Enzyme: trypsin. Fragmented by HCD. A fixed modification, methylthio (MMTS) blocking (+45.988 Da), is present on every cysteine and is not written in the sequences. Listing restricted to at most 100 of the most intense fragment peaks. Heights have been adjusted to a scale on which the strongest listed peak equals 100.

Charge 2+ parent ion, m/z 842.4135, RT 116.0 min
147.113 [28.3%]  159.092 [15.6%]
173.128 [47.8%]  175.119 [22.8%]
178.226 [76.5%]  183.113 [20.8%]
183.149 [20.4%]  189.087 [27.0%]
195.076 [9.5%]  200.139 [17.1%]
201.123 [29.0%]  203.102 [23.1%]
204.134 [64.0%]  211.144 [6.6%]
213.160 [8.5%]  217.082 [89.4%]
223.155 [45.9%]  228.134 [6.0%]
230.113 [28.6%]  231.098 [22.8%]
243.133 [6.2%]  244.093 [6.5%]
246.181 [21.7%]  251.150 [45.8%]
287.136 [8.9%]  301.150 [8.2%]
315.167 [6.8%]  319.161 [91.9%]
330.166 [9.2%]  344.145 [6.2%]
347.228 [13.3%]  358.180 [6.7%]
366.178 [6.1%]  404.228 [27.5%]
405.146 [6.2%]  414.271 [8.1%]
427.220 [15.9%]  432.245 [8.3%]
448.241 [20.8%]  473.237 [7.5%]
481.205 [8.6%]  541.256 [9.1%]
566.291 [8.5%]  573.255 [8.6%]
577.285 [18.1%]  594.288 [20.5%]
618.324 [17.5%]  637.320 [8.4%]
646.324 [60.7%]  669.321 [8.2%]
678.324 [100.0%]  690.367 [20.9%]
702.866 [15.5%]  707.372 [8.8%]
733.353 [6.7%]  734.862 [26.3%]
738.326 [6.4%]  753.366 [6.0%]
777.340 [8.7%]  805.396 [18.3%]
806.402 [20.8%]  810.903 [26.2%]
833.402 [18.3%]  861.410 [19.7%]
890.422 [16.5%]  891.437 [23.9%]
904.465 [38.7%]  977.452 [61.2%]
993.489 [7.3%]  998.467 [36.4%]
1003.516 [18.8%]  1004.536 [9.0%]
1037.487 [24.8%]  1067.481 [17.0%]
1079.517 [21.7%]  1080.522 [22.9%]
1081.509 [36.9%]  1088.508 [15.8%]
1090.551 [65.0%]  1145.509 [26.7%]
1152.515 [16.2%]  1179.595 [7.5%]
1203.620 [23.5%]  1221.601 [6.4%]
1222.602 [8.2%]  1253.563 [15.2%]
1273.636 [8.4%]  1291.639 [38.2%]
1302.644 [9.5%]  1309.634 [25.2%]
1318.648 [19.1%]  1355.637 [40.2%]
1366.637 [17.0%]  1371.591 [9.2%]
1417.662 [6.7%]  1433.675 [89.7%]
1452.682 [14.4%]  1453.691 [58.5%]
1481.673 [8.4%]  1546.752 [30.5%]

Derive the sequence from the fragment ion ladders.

Since the precursor at m/z 842.4135 has charge 2+, its neutral mass is 1682.812 Da.

y series | from C-terminus | start H2O + H+ (19.018):
y1 175.119: +156.101 = R
y? 404.228: +229.109 = a gap (could be Q + T, in either order)
y? 777.340: +373.112 = a gap that this step does not resolve
y? 890.422: +113.082 = L/I
y? 977.452: +87.030 = S
y? 1203.620: +226.168 = maybe L/I + L/I
y? 1318.648: +115.028 = D
y? 1433.675: +115.027 = D
y? 1546.752: +113.077 = L/I
Spacing between the final y ion and MH+: 137.07 = H

The b series goes from the N-terminus, and its starting value is a proton (1.007):
b2 251.150: +250.143 = a gap (could be H + L/I, in either order)
b3 366.178: +115.028 = D
b4 481.205: +115.027 = D
b5 594.288: +113.083 = L/I
b6 707.372: +113.084 = L/I

Sequence with mass gaps: HLDDLLSL<gap 373.112><gap 229.109>R. Leu and Ile weigh the same, so both are written L.

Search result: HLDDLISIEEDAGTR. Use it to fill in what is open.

373.112 Da is EED, whose residues add up to 373.112.
229.109 Da is AGT, whose residues add up to 229.106.
Peptide mass: 1682.811 Da (calculated).

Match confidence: high
Ions assigned: [(175.119, "y1"), (223.155, "a2"), (230.113, "int AGT"), (244.093, "int DAG"), (251.150, "b2"), (330.166, "int SIE"), (344.145, "int LDD"), (366.178, "b3"), (404.228, "y4"), (481.205, "b4"), (566.291, "a5"), (594.288, "b5"), (707.372, "b6"), (777.340, "y7"), (833.402, "precursor-18^2"), (890.422, "y8"), (977.452, "y9"), (1203.620, "y11"), (1318.648, "y12"), (1433.675, "y13"), (1546.752, "y14")]